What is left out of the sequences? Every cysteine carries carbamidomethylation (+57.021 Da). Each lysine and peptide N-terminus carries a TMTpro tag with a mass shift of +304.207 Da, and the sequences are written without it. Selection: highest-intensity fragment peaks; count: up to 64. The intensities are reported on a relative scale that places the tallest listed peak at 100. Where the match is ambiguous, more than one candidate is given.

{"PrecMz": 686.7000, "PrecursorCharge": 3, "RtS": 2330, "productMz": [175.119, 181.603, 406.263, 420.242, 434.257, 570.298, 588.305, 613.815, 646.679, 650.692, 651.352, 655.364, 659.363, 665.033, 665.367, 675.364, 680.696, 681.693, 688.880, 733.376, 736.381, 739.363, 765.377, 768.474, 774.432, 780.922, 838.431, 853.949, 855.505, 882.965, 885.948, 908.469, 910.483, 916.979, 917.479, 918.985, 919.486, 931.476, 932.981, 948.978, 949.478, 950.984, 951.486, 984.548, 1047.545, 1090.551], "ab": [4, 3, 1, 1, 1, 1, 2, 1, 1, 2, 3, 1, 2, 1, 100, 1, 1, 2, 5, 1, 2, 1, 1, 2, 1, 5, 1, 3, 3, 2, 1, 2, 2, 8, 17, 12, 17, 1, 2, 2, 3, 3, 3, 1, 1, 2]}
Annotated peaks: y1 = 175.119, a1 = 406.263, b1 = 434.257, precursor-CH4SO+++ = 665.367, b4-CH4SO = 675.364, precursor-H2O+++ = 680.696, b4 = 739.363, y7 = 768.474, b5-CH4SO = 774.432, b5 = 838.431, y8 = 855.505, y10-NH3 = 1090.551
Rank 1: EASM(+15.99)VITESPAALQLR + a sodium ion in place of a proton (+21.982 Da) (site open)
P(correct): 0.40

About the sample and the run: Organism of origin: Mus musculus. Recorded for this sample: multiplex: pooled TMTpro-16plex channels of mixed experimental conditions. The protease here was trypsin. Precursors were fragmented using HCD; instrument: Orbitrap Eclipse.